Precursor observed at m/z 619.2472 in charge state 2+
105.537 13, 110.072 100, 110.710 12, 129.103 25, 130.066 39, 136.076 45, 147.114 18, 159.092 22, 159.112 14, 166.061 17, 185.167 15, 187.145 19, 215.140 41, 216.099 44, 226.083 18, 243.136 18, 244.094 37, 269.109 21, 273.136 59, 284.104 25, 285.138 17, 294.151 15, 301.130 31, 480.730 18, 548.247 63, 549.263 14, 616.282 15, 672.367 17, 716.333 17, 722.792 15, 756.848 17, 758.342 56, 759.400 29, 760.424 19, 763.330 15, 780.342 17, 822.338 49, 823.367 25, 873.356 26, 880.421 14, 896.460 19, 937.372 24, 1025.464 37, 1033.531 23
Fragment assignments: 129.103 y1-H2O, 147.114 y1, 159.092 Imm-W, 273.136 a2, 284.104 b2-NH3, 294.151 y2, 301.130 b2, 758.342 y7-CH4SO, 822.338 y7, 937.372 y8
Match: NWDPNSDDM(+15.99)K
Chance of being right: 90%
PTMs: oxidation on M9
Calculated mass: 1236.4717 Da
Matched intensity: 27%
Backbone bonds with an ion: 4 of 9
Taxon: Saccharomyces cerevisiae
Observed mass: 1236.480 Da

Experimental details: Sample source (organism): Saccharomyces cerevisiae. Sample conditions: material: mitochondria; genotype: fmp40 deletion; method: Orbitrap Exploris 480, DDA positive mode. Digestion was done with trypsin. Peptides were fragmented with HCD.